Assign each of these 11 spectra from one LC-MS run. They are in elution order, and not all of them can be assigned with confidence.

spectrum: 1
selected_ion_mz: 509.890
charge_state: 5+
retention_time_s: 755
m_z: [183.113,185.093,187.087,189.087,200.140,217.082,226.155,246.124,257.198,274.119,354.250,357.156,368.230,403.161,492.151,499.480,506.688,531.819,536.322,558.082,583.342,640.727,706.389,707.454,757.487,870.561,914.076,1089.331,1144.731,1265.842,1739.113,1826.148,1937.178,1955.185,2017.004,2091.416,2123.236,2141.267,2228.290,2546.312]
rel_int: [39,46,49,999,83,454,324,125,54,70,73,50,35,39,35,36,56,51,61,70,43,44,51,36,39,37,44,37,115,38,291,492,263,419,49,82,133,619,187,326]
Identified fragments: 1144.731 = y9 | 757.487 = y12++ +QIK | 1739.113 = y14 +PK | 1826.148 = y15 +S | 1955.185 = y16 +E | 2141.267 = y17 +W | 2228.290 = y18 +S | 217.082 = b2 +SE | 1937.178 = y16-H2O | 189.087 = a2 | 185.093 = internal SP | 200.140 = internal KA | 226.155 = internal PK | 246.124 = internal SW-CO | 257.198 = internal KK | 274.119 = internal SW | 403.161 = internal SWE
Ranked matches:
- SETSWESPKQIKKKKKARRET [90%]
Calculated mass: 2544.4136 Da
Share of listed intensity explained: 76%
Protein's organism: Homo sapiens

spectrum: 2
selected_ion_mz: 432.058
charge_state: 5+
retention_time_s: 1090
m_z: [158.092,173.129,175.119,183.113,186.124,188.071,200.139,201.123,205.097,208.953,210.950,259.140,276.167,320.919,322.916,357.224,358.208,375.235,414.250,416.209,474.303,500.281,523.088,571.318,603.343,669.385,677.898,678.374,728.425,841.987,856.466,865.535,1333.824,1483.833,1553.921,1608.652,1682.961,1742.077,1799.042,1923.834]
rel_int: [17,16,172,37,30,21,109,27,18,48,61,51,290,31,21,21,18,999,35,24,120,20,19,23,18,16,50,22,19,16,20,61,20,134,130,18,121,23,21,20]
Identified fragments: 175.119 = y1 +R | 276.167 = y2 +T | 375.235 = y3 +V | 474.303 = y4 +V | 603.343 = y5 +E | 200.139 = b2 +AK | 571.318 = b6 | 1553.921 = b15 | 1682.961 = b16 +E | 841.987 = b16++ | 158.092 = y1-NH3 | 259.140 = y2-NH3 | 357.224 = y3-H2O | 358.208 = y3-NH3 | 183.113 = b2-NH3 | 173.129 = internal VT-CO | 186.124 = internal KG | 201.123 = internal VT
Ranked matches:
- AKKGGEKKKGRSAINEVVTR [90%]
Calculated mass: 2155.2549 Da
Share of listed intensity explained: 75%
Protein's organism: Homo sapiens

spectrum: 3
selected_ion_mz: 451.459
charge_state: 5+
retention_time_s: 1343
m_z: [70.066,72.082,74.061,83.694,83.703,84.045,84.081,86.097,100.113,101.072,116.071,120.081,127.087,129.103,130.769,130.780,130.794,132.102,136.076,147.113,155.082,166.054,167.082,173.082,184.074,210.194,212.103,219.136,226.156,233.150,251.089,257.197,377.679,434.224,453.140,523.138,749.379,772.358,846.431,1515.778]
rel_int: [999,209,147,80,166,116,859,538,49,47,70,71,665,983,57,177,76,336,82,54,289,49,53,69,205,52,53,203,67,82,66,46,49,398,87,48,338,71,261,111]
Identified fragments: no ion series assigned
Ranked matches: unassigned

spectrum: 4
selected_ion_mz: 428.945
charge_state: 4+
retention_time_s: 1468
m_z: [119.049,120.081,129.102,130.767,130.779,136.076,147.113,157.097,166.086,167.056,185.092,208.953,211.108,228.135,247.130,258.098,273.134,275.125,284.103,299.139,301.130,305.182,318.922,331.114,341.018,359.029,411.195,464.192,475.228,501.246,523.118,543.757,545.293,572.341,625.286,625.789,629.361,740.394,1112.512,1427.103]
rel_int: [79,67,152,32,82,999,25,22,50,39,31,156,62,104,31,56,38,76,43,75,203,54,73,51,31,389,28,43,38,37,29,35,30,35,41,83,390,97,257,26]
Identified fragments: 501.246 = y3 +RYY | 1112.512 = y8 | 625.286 = y9++ +H | 464.192 = b3 +YYH | 301.130 = b4++ +H | 299.139 = a2 | 136.076 = imm Y
Ranked matches:
- YYHHPQDRDRYY [90%]
Calculated mass: 1711.7492 Da
Share of listed intensity explained: 40%
Protein's organism: Homo sapiens

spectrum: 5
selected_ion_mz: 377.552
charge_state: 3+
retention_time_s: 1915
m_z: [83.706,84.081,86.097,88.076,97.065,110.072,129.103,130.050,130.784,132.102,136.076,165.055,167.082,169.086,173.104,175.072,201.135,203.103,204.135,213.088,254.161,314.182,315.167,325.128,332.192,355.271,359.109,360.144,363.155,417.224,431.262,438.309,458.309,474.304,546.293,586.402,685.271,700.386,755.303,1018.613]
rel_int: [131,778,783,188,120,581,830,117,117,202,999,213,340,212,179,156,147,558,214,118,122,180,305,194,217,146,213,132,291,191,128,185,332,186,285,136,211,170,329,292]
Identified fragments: 204.135 = y2 +GK | 332.192 = y3 +Q | 431.262 = y4 +V | 546.293 = y5 +D | 355.271 = b3 +KLI | 700.386 = b6 +TED | 129.103 = y1-H2O | 314.182 = y3-H2O | 315.167 = y3-NH3 | 438.309 = b4-H2O | 84.081 = imm K-NH3 | 86.097 = imm L/I
Ranked matches:
- KLITEDVQGK [99%]
Calculated mass: 1129.6343 Da
Share of listed intensity explained: 38%
Protein's organism: Homo sapiens

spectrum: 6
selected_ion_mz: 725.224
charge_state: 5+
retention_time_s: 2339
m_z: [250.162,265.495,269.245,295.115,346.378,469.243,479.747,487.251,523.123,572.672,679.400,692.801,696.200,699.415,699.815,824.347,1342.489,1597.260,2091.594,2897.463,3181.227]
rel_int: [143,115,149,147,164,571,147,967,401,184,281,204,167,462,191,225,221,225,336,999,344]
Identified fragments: no ion series assigned
Ranked matches: no peptide assigned

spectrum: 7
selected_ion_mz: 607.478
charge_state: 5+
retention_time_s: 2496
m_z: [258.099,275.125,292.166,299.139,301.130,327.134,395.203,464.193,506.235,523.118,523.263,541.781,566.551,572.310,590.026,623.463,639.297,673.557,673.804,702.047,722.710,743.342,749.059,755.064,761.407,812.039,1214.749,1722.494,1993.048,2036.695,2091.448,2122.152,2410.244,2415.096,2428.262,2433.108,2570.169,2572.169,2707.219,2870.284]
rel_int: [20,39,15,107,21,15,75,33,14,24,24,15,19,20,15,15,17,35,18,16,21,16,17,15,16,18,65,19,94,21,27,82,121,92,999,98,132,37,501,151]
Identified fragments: 395.203 = y3 +GYR | 523.263 = y4 +Q | 743.342 = y6 +GY | 2433.108 = y18 | 2570.169 = y19 +H | 2707.219 = y20 +H | 2870.284 = y21 +Y | 327.134 = b2 +YY | 464.193 = b3 +H | 301.130 = b4++ +H | 506.235 = y4-NH3 | 2415.096 = y18-H2O | 299.139 = a2 | 275.125 = internal HH
Ranked matches:
- YYHHPQDRDRYYRNYYGYQGYR [90%]
Calculated mass: 3032.3491 Da
Share of listed intensity explained: 43%
Protein's organism: Homo sapiens

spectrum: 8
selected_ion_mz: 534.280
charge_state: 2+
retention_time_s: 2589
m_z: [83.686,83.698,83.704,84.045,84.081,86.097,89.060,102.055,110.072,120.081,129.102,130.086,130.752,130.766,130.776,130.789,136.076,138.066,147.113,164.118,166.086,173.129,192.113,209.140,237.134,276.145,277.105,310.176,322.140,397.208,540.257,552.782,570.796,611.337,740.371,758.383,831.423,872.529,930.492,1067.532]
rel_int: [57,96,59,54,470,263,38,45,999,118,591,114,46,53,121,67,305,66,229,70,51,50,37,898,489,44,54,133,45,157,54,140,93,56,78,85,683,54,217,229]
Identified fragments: 147.113 = y1 +K | 310.176 = y2 +Y | 397.208 = y3 +S | 611.337 = y5 +TL | 831.423 = y7 +GY | 930.492 = y8 +V | 237.134 = b2 +HV | 758.383 = b7 | 129.102 = y1-H2O | 130.086 = y1-NH3 | 276.145 = b3-H2O | 540.257 = b5-H2O | 740.371 = b7-H2O | 209.140 = a2 | 322.140 = internal GYT | 84.081 = imm K-NH3 | 86.097 = imm L/I | 110.072 = imm H | 136.076 = imm Y
Ranked matches:
- HVGYTLSYK [99%]
Calculated mass: 1066.5447 Da
Share of listed intensity explained: 79%
Protein's organism: Homo sapiens

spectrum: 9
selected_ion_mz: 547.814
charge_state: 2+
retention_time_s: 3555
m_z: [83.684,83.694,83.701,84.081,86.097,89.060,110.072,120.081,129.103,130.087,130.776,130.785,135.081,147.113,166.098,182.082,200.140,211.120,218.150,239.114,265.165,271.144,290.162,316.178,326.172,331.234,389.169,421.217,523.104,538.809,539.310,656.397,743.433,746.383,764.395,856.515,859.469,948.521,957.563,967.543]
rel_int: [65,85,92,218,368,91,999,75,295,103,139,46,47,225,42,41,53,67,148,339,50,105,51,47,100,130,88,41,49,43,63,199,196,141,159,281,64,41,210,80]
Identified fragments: 147.113 = y1 +K | 218.150 = y2 +A | 331.234 = y3 +L | 656.397 = y6 +PLD | 743.433 = y7 +S | 856.515 = y8 +I | 957.563 = y9 +T | 239.114 = b2 +HT | 764.395 = b7 | 948.521 = b9 +LA | 129.103 = y1-H2O | 130.087 = y1-NH3 | 200.140 = y2-H2O | 421.217 = b4-H2O | 746.383 = b7-H2O | 859.469 = b8-H2O | 211.120 = a2 | 538.809 = precursor-H2O++ | 326.172 = internal PLD | 84.081 = imm K-NH3 | 86.097 = imm L/I | 110.072 = imm H
Ranked matches:
- HTISPLDLAK [99%]
Calculated mass: 1093.6132 Da
Share of listed intensity explained: 78%
Protein's organism: Homo sapiens

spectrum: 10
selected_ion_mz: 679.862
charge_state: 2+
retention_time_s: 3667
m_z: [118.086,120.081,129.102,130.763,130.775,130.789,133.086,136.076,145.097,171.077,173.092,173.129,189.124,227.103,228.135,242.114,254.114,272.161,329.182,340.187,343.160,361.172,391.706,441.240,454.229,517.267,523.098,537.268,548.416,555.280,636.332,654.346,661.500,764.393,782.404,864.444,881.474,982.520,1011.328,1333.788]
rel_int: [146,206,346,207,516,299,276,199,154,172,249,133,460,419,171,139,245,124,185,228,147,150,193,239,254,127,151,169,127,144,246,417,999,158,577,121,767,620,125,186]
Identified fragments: 118.086 = y1 +V | 189.124 = y2 +A | 227.103 = b2 +PE | 340.187 = b3 +I | 454.229 = b4 +N | 555.280 = b5 +T | 654.346 = b6 +V | 782.404 = b7 +Q | 881.474 = b8 +V | 982.520 = b9 +T | 272.161 = y3-H2O | 537.268 = b5-H2O | 636.332 = b6-H2O | 764.393 = b7-H2O | 864.444 = b8-NH3 | 145.097 = internal TA-CO | 173.092 = internal TA | 228.135 = internal IN | 329.182 = internal INT | 361.172 = internal TSTA
Ranked matches:
- PEINTVQVTSTAV [99%]
Calculated mass: 1357.7089 Da
Share of listed intensity explained: 53%
Protein's organism: Bos taurus

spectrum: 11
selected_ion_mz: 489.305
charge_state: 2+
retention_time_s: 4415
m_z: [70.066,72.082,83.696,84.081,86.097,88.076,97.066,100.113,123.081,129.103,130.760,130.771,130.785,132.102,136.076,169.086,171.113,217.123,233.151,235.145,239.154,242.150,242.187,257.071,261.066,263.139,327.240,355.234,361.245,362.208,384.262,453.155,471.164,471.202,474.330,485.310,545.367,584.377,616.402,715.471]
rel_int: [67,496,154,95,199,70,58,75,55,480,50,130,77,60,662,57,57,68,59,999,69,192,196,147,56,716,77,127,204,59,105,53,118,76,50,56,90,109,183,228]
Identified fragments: 132.102 = y1 +L | 233.151 = y2 +T | 361.245 = y3 +K | 474.330 = y4 +L | 545.367 = y5 +A | 616.402 = y6 +A | 715.471 = y7 +V | 263.139 = b2 +VY | 362.208 = b3 +V | 235.145 = a2 | 171.113 = internal VA | 242.150 = internal VAA | 242.187 = internal LK | 355.234 = internal VAAL | 384.262 = internal AALK | 72.082 = imm V | 84.081 = imm K-NH3 | 86.097 = imm L/I | 136.076 = imm Y
Ranked matches:
- VYVAALKTL [99%]
Calculated mass: 976.5957 Da
Share of listed intensity explained: 69%
Protein's organism: Homo sapiens

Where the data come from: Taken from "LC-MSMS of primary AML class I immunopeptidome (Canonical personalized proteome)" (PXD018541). The sample comes from Homo sapiens. Experimental condition: material: leukemic blasts; clinical group: acute myeloid leukemia; extract: MHC class I peptides. Digestion: none; peptides measured without protease treatment. Instrument | Q Exactive HF.